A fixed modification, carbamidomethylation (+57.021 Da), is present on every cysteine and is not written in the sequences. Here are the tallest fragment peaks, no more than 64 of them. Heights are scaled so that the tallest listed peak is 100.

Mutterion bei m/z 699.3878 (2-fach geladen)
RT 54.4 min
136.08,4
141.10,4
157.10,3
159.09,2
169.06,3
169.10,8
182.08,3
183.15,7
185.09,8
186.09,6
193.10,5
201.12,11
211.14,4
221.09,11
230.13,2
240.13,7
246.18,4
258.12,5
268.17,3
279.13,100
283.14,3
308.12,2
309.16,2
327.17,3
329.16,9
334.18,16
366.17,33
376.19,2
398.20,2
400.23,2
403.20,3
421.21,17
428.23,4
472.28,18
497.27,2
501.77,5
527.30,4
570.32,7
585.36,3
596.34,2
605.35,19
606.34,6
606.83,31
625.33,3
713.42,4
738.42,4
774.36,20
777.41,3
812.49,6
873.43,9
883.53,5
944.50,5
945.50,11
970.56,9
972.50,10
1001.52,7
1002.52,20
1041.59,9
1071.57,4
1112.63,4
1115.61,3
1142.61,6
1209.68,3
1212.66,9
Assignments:
| m/z | ion |
|---|---|
| 246.18 | y2 +VK |
| 472.28 | y4 +PE |
| 585.36 | y5 +I |
| 713.42 | y6 +Q |
| 812.49 | y7 +V |
| 883.53 | y8 +A |
| 970.56 | y9 +S |
| 1041.59 | y10 +A |
| 1112.63 | y11 +A |
| 1209.68 | y12 +P |
| 605.35 | y12²⁺ |
| 596.34 | y12-H2O²⁺ |
Call: STPAASAVQIPEVK
Est. probability: 99%
Mods: none
Monoisotopic mass: 1396.7562 Da
Precursor error: +3.5 ppm
Share of listed intensity explained: 16%
Observed mass: 1396.761 Da
Residues the ladder does not order: S1-T2, P11-E12, V13-K14

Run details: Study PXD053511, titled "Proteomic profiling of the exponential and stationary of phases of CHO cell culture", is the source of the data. Organism of origin: Cricetulus griseus. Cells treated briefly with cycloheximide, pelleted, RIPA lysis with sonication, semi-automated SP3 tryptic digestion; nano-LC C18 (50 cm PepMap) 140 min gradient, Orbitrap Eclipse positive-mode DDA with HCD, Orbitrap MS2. Sample conditions: strain: CHO-K1GS (non-antibody producing); material: cell pellet; medium: CD FortiCHO with 4 mM L-glutamine; treatment: cycloheximide before harvest; dose: 100 µg/ml for 5 min; time: 96 h (exponential phase). The protein sample was treated with trypsin for digestion. MS2 spectra: HCD, acquired on Orbitrap Eclipse.